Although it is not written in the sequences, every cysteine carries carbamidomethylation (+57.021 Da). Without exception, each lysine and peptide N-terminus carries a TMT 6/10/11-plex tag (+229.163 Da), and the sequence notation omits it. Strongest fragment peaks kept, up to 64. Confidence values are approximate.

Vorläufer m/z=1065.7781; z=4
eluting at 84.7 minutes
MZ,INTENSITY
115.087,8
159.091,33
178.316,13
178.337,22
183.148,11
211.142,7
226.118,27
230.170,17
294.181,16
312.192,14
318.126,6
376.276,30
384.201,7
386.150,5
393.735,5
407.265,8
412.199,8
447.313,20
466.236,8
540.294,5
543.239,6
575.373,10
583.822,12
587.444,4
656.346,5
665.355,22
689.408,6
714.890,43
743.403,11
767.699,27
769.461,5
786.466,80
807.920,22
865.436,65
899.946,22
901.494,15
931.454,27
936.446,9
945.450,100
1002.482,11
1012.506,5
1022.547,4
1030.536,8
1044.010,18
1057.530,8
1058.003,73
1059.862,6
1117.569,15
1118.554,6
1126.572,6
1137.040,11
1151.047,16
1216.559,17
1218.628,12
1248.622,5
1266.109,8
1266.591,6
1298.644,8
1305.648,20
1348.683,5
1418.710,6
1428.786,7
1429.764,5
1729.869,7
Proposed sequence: KFCAGGSYVGEDCPQWMVPITISTSEDPNQAK (near certain, 99%)
Calculated mass: 4259.0946 Da; Error: -2.6 ppm; Matched intensity: 75%; Bond coverage: 21 of 31; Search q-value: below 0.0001; From protein: Puromycin-sensitive aminopeptidase (NPEPPS, P55786); Protein positions: 525-556; Species: Homo sapiens; Precursor neutral mass: 4259.083 Da; Order not fixed by the main ion series: K1-S7, P14-Q15, P19-I22
Peak annotations: 376.276 -> y1; 447.313 -> y2; 575.373 -> y3; 689.408 -> y4; 786.466 -> y5; 393.735 -> y5 2+; 901.494 -> y6; 1030.536 -> y7; 1117.569 -> y8; 1218.628 -> y9; 1305.648 -> y10; 583.822 -> b7 2+; 665.355 -> b8 2+; 1428.786 -> b9; 714.890 -> b9 2+; 743.403 -> b10 2+; 807.920 -> b11 2+; 1729.869 -> b12; 865.436 -> b12 2+; 945.450 -> b13 2+; 1058.003 -> b15 2+; 1151.047 -> b16 2+; 1216.559 -> b17 2+; 1266.109 -> b18 2+; 656.346 -> b8-H2O 2+; 936.446 -> b13-H2O 2+; 183.148 -> internal PI-CO; 211.142 -> internal PI; 226.118 -> internal PQ; 294.181 -> internal PIT-H2O; 312.192 -> internal PIT; 318.126 -> internal WM; 386.150 -> internal CPQ; 412.199 -> internal PQW; 543.239 -> internal PQWM; 159.091 -> W immonium; 230.170 -> intact tag

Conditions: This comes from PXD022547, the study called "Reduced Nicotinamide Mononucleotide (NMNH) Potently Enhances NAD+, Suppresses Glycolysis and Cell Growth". The sample was obtained from Homo sapiens. Recorded for this sample: material: cultured cells. The digestion used trypsin. Instrument and fragmentation method: Orbitrap Fusion Lumos, HCD.